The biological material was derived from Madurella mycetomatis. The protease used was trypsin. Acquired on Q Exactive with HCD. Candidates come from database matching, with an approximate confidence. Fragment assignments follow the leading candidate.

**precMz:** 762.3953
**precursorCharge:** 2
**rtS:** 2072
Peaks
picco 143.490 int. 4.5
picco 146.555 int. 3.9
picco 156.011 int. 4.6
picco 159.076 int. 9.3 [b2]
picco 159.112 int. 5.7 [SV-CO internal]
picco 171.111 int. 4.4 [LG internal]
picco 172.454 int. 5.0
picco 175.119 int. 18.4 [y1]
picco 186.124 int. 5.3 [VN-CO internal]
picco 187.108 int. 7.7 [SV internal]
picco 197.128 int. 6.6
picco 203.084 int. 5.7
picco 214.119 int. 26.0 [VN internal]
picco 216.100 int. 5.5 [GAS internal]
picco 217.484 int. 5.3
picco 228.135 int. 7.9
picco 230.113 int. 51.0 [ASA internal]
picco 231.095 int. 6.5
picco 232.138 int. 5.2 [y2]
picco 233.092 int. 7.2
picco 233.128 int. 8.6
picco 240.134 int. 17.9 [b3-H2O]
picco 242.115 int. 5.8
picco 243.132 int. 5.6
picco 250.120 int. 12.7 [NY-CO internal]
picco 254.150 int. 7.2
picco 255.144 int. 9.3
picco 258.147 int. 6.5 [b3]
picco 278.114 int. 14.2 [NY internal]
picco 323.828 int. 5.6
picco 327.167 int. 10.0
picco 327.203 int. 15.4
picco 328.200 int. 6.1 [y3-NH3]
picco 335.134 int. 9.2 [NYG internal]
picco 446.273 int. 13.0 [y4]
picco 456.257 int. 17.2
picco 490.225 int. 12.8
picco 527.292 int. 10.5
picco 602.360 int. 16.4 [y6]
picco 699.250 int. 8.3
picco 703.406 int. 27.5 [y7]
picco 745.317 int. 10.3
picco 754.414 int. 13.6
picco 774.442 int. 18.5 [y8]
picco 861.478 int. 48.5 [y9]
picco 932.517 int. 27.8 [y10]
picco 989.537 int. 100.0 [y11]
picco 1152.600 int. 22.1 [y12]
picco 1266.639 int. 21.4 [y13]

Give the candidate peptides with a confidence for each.
ASVNYGASATGVTLGR
Reliability: 99%